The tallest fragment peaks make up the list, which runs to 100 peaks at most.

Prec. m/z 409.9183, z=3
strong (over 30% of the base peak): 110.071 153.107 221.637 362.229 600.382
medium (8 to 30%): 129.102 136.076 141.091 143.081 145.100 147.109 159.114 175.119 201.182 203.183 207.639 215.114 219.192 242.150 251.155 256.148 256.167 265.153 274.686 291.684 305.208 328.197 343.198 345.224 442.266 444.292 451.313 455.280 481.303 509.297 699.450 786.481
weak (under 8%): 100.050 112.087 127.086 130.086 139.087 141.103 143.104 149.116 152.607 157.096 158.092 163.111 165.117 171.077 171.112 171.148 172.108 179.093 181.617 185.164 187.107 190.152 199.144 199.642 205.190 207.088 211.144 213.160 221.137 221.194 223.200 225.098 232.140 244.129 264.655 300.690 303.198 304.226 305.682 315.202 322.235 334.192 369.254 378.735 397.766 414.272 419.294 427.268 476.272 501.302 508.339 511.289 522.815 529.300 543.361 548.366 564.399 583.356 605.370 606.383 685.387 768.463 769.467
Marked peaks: {"H immonium": 110.071, "b1^2": 221.637, "y6": 600.382, "b2^2": 265.153, "y1": 175.119, "b2-H2O^2": 256.148, "y4": 444.292, "y3": 345.224, "b1": 442.266, "y2-NH3": 215.114, "y8": 786.481, "b4^2": 343.198, "y7": 699.450, "int. VG-CO": 129.102, "y3-NH3": 328.197, "y1-NH3": 158.092, "y2": 232.140, "int. VG": 157.096, "int. VI-CO": 185.164, "a1": 414.272, "y5": 543.361, "b2-H2O": 511.289, "y6^2": 300.690, "int. SVG": 244.129, "R-NH3 immonium": 112.087, "b3-H2O^2": 305.682, "int. SV": 187.107, "b2": 529.300, "y4-NH3": 427.268, "int. VI": 213.160, "b4-H2O^2": 334.192, "int. VV": 199.144, "int. VV-CO": 171.148, "b4": 685.387, "a2": 501.302, "int. IG": 171.112, "y8-NH3": 769.467, "y8-H2O": 768.463, "y6-NH3": 583.356}
Plausible peptides:
- (itraq8)-HSVGVVIGR - 0.99
Precursor error: -5.8 ppm; Share of listed intensity explained: 48%; Measured neutral mass: 1226.733 Da

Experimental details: In terms of species, the sample is from Capra hircus. Recorded for this sample: strain: Anhui white goat; material: ovary; itraq mix: prepubertal and pubertal ovaries. Digestion protease: trypsin. Measured on Q Exactive HF.